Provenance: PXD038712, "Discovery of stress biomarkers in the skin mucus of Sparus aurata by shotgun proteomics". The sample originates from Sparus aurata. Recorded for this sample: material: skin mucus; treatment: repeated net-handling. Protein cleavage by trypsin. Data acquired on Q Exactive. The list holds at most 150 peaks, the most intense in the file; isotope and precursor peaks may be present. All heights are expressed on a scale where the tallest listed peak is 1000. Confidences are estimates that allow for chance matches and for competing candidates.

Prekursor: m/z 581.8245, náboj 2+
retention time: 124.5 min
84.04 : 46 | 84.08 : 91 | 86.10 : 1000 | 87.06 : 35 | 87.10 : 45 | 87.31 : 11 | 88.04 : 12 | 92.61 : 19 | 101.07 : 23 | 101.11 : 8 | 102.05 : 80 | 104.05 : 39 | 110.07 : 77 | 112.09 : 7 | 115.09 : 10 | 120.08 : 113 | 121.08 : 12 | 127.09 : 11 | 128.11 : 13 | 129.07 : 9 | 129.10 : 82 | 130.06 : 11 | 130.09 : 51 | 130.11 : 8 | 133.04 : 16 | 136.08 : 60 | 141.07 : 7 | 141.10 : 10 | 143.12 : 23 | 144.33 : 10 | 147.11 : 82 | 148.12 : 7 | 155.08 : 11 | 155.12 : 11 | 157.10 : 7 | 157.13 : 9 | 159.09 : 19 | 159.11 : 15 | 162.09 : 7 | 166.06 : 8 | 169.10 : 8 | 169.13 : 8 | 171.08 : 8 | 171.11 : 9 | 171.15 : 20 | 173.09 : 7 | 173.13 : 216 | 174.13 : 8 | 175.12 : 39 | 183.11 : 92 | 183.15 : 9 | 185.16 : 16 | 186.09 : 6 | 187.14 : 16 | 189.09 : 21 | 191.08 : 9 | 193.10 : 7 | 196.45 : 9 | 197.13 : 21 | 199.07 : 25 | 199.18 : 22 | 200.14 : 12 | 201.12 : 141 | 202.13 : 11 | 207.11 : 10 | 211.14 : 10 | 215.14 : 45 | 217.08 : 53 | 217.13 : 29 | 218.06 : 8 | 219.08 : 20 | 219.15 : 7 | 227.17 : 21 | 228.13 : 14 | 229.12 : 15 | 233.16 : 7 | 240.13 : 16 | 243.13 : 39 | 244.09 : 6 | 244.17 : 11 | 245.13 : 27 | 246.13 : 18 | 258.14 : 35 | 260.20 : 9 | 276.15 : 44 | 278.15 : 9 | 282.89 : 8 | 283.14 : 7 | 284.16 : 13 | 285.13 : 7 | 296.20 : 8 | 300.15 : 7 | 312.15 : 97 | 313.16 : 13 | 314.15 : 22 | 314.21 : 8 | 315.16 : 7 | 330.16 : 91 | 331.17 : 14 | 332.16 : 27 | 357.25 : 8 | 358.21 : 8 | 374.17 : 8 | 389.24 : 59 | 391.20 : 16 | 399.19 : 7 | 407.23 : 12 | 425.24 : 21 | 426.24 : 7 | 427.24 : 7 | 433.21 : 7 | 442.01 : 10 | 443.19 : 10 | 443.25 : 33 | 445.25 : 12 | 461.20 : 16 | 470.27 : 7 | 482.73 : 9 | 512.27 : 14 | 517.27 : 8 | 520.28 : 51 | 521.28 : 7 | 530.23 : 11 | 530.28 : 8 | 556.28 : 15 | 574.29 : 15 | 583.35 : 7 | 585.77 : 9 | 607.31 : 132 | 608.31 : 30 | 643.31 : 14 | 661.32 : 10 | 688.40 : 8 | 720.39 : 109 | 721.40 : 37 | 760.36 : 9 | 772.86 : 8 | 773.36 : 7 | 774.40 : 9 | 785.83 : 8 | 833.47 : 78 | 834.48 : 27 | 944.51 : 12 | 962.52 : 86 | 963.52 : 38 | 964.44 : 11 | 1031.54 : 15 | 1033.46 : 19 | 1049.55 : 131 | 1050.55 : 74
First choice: ISELLSMLEK, very strong, 99%
Molecular formula: C51H91N11O17S | Theoretical neutral mass: 1161.6315 Da | Matched intensity: 74% | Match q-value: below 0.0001 | Protein: POF1B helix-loop-helix domain-containing protein (pof1b, A0A671VND1) | Precursor neutral mass: 1161.634 Da | Residues whose order the peaks leave open: none
Fragment assignments: y1 = 147.11; y2 = 276.15; y3 = 389.24; y4 = 520.28; y5 = 607.31; y6 = 720.39; y7 = 833.47; y8 = 962.52; y9 = 1049.55; b2 = 201.12; b3 = 330.16; b4 = 443.25; b7 = 774.40; y1-H2O = 129.10; y1-NH3 = 130.09; y2-H2O = 258.14; y8-H2O = 944.51; y9-H2O = 1031.54; b2-H2O = 183.11; b3-H2O = 312.15; b4-H2O = 425.24; a2 = 173.13; internal SE-CO = 189.09; internal SM-CO = 191.08; internal SE-H2O = 199.07; internal LL-CO = 199.18; internal EL-CO = 215.14; internal SE = 217.08; internal SM = 219.08; internal LL = 227.17; internal EL = 243.13; internal LLS-H2O = 296.20; internal LSM-H2O = 314.15; internal LLS = 314.21; internal LSM = 332.16; internal MLE = 374.17; internal LLSM = 445.25; internal SMLE = 461.20; imm E-H2O = 84.04; imm K-NH3 = 84.08; imm L/I = 86.10; imm K = 101.11; imm E = 102.05; imm M = 104.05; imm L/I isotope = 87.10; y1-H2O isotope = 130.11; y1 isotope = 148.12; a2 isotope = 174.13; b2 isotope = 202.13; b3-H2O isotope = 313.16; b3 isotope = 331.17; b4-H2O isotope = 426.24; y4 isotope = 521.28; y5 isotope = 608.31; y6 isotope = 721.40; y7 isotope = 834.48; y8 isotope = 963.52; y9 isotope = 1050.55